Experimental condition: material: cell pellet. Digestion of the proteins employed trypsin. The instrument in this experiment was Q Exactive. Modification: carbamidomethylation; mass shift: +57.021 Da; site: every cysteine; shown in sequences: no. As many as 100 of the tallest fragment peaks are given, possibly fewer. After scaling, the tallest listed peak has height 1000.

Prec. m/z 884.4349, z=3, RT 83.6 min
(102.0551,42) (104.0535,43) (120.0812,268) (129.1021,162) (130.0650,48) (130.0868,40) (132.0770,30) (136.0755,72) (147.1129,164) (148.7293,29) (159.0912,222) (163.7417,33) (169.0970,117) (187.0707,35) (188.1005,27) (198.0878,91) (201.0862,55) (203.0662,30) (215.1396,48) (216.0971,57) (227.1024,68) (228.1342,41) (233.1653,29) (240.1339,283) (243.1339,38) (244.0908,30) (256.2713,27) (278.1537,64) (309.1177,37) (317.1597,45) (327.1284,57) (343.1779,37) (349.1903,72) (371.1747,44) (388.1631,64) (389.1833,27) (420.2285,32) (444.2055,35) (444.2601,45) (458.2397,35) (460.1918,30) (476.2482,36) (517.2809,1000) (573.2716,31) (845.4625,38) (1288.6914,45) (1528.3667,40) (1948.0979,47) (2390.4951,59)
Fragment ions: y1 +K (147.1129), y2 +M (278.1537), y3 +A (349.1903), y4 +A (420.2285), y5 +P (517.2809), y8 +NTI (845.4625), b3 +GGT (216.0971), b5 +FL (476.2482), y1-H2O (129.1021), y1-NH3 (130.0868), b3-H2O (198.0878), b5-H2O (458.2397), a3 (188.1005), int PA (169.0970), int DA (187.0707), int AE (201.0862), int SD (203.0662), int TI (215.1396), int LN (228.1342), int PAA (240.1339), int EL (243.1339), int EN (244.0908), int PAAM (371.1747), int LNC (388.1631), imm. E (102.0551), imm. M (104.0535), imm. F (120.0812), imm. W (159.0912)
Leading candidate: GGTFLLNCLWSDAELENTIPAAMK
ID confidence: 0.90
PTMs: only the fixed ones; Error: +2.2 ppm; Matched intensity: 78%; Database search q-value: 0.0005; Source protein: Pyruvate:ferredoxin (Flavodoxin) oxidoreductase (nifJ, A0AAE6IUL6); Residues: 506-529; Precursor neutral mass: 2650.283 Da